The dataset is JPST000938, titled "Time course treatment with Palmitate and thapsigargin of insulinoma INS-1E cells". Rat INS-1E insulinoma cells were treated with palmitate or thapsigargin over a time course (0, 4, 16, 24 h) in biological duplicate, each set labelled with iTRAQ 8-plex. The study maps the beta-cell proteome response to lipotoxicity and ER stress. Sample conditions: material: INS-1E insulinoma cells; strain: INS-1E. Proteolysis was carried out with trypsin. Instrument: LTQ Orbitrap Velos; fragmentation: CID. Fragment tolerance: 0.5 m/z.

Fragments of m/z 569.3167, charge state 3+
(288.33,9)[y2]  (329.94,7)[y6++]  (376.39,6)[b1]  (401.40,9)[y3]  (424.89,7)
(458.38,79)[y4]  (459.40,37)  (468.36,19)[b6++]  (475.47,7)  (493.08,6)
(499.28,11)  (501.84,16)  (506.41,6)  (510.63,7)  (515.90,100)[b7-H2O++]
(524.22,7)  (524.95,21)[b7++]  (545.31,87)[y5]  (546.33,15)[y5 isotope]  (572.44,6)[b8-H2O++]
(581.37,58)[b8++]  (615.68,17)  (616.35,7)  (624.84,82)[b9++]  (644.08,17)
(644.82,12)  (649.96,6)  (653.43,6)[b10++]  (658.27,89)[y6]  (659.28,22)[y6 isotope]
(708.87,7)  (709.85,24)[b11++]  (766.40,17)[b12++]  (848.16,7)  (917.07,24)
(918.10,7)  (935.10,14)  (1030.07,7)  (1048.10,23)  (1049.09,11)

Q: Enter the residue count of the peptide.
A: Residues: 13.

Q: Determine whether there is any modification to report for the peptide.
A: Yes, specifically an iTRAQ 8-plex tag on the N-terminus.

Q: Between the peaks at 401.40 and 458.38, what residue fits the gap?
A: For a gap of 56.98, the match is glycine (G), with residue mass 57.02.

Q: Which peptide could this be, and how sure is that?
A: [iTRAQ8plex]-ANDQDSLISGILR
Estimated probability: 99%
Close rivals: n/a

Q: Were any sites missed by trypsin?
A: Zero missed sites.

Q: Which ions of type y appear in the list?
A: y2, y3, y4, y5 and y6.

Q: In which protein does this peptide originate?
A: TBC1 domain family, member 15 (Tbc1d15, F7EZ89, Rattus norvegicus), residues 27 to 39.